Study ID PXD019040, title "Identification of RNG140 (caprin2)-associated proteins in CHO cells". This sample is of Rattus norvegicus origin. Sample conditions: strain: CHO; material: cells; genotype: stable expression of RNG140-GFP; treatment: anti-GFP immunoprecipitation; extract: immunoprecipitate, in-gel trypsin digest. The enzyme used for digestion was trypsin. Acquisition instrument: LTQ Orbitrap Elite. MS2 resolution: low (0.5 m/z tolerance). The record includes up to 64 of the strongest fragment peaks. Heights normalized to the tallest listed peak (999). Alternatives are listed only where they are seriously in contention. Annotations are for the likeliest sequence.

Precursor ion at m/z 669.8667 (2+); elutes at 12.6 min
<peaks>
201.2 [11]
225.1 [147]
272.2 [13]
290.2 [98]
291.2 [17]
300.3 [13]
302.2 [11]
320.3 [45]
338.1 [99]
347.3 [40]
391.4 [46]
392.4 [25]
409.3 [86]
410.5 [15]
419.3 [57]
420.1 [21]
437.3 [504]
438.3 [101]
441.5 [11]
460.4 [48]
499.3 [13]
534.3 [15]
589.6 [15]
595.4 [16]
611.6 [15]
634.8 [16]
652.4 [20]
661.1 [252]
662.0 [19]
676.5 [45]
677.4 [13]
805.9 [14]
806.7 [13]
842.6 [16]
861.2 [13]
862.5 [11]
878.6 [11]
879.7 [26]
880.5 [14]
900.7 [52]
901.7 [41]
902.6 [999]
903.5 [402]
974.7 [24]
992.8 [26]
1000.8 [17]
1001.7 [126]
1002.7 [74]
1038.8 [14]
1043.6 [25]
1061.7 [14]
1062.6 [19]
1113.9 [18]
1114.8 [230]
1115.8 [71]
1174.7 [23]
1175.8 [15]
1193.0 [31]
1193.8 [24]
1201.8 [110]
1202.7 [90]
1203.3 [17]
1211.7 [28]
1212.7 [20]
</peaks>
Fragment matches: 225.1 [b2], 320.3 [b3-18], 338.1 [b3], 347.3 [y3], 409.3 [a4], 419.3 [b4-18], 420.1 [b4-18 13C], 437.3 [b4], 438.3 [b4 13C], 460.4 [y4], 661.1 [precursor-18(2+)], 676.5 [y6], 677.4 [y6 13C], 902.6 [y8], 903.5 [y8 13C], 974.7 [b9-18], 1001.7 [y9], 1002.7 [y9 13C], 1114.8 [y10], 1115.8 [y10 13C], 1174.7 [b11-18], 1175.8 [b11-18 13C], 1201.8 [y11], 1202.7 [y11 13C]
Candidates, best first:
1. HSLVPQ(+0.98)SQ(+0.98)ISLK (prob. 0.95)
Error: -0.2 ppm
Intensity explained: 81%
Bonds covered: 7 of 11
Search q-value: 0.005
Source protein: Caprin family member 2 (Caprin2, A0ABK0M449)
Order taken from the database: P5-Q6, S7-Q8, S10-K12